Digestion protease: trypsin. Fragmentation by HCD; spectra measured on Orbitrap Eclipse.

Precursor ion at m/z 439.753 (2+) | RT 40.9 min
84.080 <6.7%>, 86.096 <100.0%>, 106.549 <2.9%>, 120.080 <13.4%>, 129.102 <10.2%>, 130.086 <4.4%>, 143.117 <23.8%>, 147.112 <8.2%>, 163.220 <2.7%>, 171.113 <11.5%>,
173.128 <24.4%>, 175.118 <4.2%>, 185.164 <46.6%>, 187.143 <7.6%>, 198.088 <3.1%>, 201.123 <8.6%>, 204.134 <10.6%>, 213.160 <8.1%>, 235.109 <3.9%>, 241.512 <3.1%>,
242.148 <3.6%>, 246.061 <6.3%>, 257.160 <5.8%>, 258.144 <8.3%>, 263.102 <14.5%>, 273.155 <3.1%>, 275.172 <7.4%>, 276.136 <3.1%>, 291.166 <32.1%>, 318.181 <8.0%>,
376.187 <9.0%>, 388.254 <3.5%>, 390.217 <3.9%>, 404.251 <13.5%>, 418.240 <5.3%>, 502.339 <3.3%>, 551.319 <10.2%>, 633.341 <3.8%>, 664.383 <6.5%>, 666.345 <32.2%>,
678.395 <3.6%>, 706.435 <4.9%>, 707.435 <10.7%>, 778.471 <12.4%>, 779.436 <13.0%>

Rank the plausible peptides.
* VIDFISGK | 0.98

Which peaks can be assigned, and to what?
imm K-NH3 = 84.080; imm L/I = 86.096; imm F = 120.080; y1-H2O = 129.102; y1-NH3 = 130.086; y1 = 147.112; internal IS-CO = 173.128; a2 = 185.164; internal IS = 201.123; y2 = 204.134; b2 = 213.160; internal DF-CO = 235.109; internal ISG = 258.144; internal DF = 263.102; y3-H2O = 273.155; y3 = 291.166; internal IDF = 376.187; y7++ = 390.217; y4 = 404.251; y5 = 551.319; y6 = 666.345; y7 = 779.436

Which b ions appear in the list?
b2.

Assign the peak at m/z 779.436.
The ion observed at m/z 779.436 is y7. It represents the last 7 residues (IDFISGK), charge 1+.

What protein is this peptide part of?
5'-methylthioadenosine/S-adenosylhomocysteine nucleosidase (MTN2, Q7XA67), residues 242 to 249.